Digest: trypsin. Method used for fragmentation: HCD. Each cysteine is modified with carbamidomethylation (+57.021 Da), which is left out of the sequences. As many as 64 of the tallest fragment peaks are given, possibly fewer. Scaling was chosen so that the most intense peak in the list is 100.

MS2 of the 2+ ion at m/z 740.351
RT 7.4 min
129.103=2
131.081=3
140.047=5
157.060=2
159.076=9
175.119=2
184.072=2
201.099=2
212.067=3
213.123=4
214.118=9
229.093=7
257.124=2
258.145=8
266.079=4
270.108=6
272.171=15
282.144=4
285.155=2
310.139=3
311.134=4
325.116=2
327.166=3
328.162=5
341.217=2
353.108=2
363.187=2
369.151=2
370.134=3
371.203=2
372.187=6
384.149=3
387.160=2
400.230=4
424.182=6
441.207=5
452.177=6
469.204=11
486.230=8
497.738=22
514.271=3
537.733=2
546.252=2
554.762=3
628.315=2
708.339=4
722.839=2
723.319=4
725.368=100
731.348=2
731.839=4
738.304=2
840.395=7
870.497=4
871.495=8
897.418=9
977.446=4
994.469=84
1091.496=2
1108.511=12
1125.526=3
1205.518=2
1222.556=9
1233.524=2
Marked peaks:
| m/z | ion |
|---|---|
| 175.12 | y1 +R |
| 272.17 | y2 +P |
| 400.23 | y3 +Q |
| 514.27 | y4 +N |
| 628.32 | y5 +N |
| 725.37 | y6 +P |
| 840.40 | y7 +D |
| 897.42 | y8 +G |
| 994.47 | y9 +P |
| 497.74 | y9^2 |
| 1108.51 | y10 +N |
| 554.76 | y10^2 |
| 1222.56 | y11 +N |
| 159.08 | b2 +SA |
| 258.15 | b3 +V |
| 372.19 | b4 +N |
| 486.23 | b5 +N |
| 708.34 | y6-NH3 |
| 977.45 | y9-NH3 |
| 546.25 | y10-NH3^2 |
| 1205.52 | y11-NH3 |
| 469.20 | b5-NH3 |
| 738.30 | b8-NH3 |
| 131.08 | a2 |
| 731.35 | parent-H2O^2 |
| 731.84 | parent-NH3^2 |
| 201.10 | int. NN-CO |
| 214.12 | int. VN |
| 229.09 | int. NN |
| 270.11 | int. PGD |
| 285.16 | int. AVN |
| 328.16 | int. VNN |
| 384.15 | int. NPGD |
Top hit: SAVNNPGDPNNQPR
Estimated confidence: very strong
Mods: none
Chemical formula: C59H94N22O23
Backbone bonds with an ion: 12 of 13
Precursor neutral mass: 1478.687 Da
Stretches of unproven order: S1-A2